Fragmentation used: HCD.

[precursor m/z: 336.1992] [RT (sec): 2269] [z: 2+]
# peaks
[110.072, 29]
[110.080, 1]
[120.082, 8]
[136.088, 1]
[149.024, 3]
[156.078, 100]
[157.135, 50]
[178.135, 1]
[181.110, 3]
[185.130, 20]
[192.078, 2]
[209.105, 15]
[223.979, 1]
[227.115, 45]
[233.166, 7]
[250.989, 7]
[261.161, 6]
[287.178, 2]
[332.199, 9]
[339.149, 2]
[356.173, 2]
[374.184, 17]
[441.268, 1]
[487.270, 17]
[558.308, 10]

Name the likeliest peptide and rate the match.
{"LALFAH": "99%"}

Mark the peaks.
immonium H: 110.072
immonium F: 120.082
y1: 156.078
a2: 157.135
b2: 185.130
y2-H2O: 209.105
y2: 227.115
LF-CO internal: 233.166
LF internal: 261.161
ALF internal: 332.199
y3-H2O: 356.173
y3: 374.184
y4: 487.270
y5: 558.308

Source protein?
Vacuolar protein sorting-associated protein 35 (VPS35, Q96QK1), residues 306 to 311.